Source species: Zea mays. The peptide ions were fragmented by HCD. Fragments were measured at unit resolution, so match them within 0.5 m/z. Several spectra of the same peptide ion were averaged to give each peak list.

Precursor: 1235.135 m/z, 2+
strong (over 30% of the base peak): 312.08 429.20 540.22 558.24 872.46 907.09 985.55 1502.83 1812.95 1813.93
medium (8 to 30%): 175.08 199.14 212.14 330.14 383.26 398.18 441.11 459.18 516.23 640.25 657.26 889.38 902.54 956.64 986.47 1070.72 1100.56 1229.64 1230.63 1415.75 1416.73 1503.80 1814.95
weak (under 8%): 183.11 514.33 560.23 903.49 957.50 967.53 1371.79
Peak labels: 175.08: y1 +R | 516.23: y4 +NVK | 872.46: y8 | 985.55: y9 +I | 1100.56: y10 +D | 1229.64: y11 +E | 1415.75: y12 +W | 1502.83: y13 +S | 1812.95: y16 +PNV | 907.09: y16²⁺ | 956.64: y17²⁺ +V | 1070.72: y19²⁺ +VE | 330.14: b3 +ETV | 429.20: b4 +V | 558.24: b5 +E | 657.26: b6 +V | 312.08: b3-H2O | 540.22: b5-H2O | 640.25: b6-NH3 | 986.47: y9 M+1 | 1230.63: y11 M+1 | 1416.73: y12 M+1 | 1503.80: y13 M+1 | 1813.93: y16 M+1
Proposed peptide: ETVVEVPNVSWEDIGGLENVKR - very strong
PTMs: none | Theoretical neutral mass: 2468.2547 Da | Backbone bonds with an ion: 12 of 21 | Residues the ladder does not order: E1-V3, P7-V9, G15-E18, N19-K21